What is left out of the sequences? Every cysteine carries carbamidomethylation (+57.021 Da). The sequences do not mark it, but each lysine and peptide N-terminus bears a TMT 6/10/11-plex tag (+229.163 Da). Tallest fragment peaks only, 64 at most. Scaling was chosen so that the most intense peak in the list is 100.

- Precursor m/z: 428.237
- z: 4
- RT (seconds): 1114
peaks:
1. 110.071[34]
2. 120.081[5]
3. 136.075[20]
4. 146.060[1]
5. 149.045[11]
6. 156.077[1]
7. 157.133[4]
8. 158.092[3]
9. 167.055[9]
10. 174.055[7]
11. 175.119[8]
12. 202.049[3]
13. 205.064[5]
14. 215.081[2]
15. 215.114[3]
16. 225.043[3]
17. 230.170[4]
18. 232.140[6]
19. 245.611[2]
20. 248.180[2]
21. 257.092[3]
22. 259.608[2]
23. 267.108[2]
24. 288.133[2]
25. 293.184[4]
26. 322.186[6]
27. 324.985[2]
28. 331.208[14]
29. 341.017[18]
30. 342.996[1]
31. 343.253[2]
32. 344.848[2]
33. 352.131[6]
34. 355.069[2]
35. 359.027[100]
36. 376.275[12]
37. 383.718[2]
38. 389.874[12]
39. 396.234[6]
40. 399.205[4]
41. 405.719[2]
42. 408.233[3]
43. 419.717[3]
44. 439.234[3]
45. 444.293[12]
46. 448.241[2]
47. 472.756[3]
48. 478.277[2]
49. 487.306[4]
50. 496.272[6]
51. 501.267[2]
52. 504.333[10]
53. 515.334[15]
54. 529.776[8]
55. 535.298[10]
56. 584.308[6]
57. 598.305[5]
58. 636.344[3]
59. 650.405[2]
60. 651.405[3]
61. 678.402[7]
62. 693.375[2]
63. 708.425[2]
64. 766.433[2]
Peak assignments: H immonium 110.071, Y immonium 136.075, b3 515.334, y3 331.208, y1 175.119, b8 2+ 529.776, b4 678.402, y2 232.140, int HAL 322.186, b9 2+ 598.305, intact tag 230.170, b9 3+ 399.205, y9-H2O 2+ 439.234, b5 2+ 408.233, y1-NH3 158.092, y2-NH3 215.114, b6 2+ 472.756, b7 2+ 501.267, y8 766.433, b1 343.253, y8 2+ 383.718, y10 3+ 344.848, y9 2+ 448.241, a4 650.405
Call: ITAYHEGGHALVGR (confident, 99%)
Modified residues: only the fixed ones
Molecular formula: C73[13C]4H121N22[15N]O21
Monoisotopic mass: 1708.9212 Da
Backbone bonds with an ion: 11 of 13
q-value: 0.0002
Organism: Oceanidesulfovibrio marinus
Neutral mass: 1708.919 Da

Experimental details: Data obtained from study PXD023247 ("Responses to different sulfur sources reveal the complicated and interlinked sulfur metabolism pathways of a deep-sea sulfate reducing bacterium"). Biological source: Oceanidesulfovibrio marinus. Sample details: run type: fraction series; strain: CS1; material: cells. The digestion used trypsin. Instrument used: Q Exactive Plus. Fragmentation used: HCD.